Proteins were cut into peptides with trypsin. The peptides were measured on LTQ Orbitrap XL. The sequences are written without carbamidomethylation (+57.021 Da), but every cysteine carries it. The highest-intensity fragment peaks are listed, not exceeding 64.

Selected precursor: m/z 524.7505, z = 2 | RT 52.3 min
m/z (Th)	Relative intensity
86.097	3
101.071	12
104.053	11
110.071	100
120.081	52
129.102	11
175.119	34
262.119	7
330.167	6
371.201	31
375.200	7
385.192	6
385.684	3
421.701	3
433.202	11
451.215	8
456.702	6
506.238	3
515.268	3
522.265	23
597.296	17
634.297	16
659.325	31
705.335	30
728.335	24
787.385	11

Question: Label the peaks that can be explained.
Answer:
- 175.12: y1
- 375.20: y3
- 522.27: y4
- 659.33: y5
- 330.17: y5^2
- 787.39: y6
- 451.22: y7^2
- 262.12: b2
- 385.19: y6-18^2
- 385.68: y6-17^2
- 101.07: immonium Q
- 110.07: immonium H
- 120.08: immonium F

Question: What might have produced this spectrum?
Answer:
* FNQHFAER (prob. 99%)
Probably mixed in: RVDPEMHAQAMER/3 at m/z 523.91, with b3 371.20, y4 506.24, b5 597.30, y5 634.30, y6 705.34, b6 728.34